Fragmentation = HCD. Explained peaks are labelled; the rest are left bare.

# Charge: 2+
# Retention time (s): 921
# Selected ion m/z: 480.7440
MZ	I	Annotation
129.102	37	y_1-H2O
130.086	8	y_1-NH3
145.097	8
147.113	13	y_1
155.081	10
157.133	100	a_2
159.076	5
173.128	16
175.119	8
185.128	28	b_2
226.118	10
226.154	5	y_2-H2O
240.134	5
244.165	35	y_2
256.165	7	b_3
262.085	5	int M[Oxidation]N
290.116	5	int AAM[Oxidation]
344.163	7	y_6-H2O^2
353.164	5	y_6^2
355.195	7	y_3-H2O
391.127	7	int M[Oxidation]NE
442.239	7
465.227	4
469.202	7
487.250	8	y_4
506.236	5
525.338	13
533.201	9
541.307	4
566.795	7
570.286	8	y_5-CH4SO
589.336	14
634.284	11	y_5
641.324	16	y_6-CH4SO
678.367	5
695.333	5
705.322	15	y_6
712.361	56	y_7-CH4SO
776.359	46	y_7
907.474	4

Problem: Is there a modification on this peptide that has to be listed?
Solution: Yes. Modification(s): oxidation on M5.

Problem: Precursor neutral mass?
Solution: It is 959.473 Da, since (m/z − 1.00728) × 2 gives that value.

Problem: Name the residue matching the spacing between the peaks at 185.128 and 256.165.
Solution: Observed difference: 71.037. Matching residue: alanine (A). Residue mass: 71.037.

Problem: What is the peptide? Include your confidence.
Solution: {"AIAAM[Oxidation]NEPK": "almost certain"}

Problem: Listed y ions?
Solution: y1, y2, y4, y5, y6 and y7.

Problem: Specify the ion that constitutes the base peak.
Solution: The signal at m/z 157.133 is annotated a_2: the first 2 residues (AI), charge 1+, minus CO.

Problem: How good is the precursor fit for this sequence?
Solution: The theoretical value, m/z 480.7446, yields a relative error of -1.2 ppm.